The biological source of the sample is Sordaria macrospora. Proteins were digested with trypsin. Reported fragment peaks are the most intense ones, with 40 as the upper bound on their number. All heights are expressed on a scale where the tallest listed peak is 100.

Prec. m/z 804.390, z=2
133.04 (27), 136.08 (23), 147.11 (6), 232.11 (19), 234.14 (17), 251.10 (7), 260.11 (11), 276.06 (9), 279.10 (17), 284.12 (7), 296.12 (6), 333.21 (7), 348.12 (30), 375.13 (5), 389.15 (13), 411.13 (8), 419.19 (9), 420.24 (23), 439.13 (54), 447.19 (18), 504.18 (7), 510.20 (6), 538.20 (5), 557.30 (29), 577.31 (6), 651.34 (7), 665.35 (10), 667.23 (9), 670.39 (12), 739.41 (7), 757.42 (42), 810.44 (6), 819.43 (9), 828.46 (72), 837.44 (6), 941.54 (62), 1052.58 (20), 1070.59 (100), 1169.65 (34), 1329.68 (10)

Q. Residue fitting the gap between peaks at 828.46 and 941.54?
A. That is a gap of 113.08, so it matches leucine or isoleucine (L/I) (residue mass 113.08).

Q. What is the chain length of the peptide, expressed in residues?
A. Length: 14 residues.

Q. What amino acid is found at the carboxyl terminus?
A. K = lysine.

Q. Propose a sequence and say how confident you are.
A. YDC(cam)VELASLHSVSK, probability 0.99

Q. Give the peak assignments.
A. 133.04 -> imm C(cam), 136.08 -> imm Y, 147.11 -> y1, 232.11 -> int. C(cam)V-CO, 234.14 -> y2, 251.10 -> a2, 260.11 -> int. C(cam)V, 276.06 -> int. DC(cam), 279.10 -> b2, 333.21 -> y3, 375.13 -> int. DC(cam)V, 389.15 -> int. C(cam)VE, 411.13 -> a3, 420.24 -> y4, 439.13 -> b3, 504.18 -> int. DC(cam)VE, 510.20 -> a4, 538.20 -> b4, 557.30 -> y5, 665.35 -> y12^2+, 667.23 -> b5, 670.39 -> y6, 739.41 -> y7-H2O, 757.42 -> y7, 828.46 -> y8, 941.54 -> y9, 1052.58 -> y10-H2O, 1070.59 -> y10, 1169.65 -> y11, 1329.68 -> y12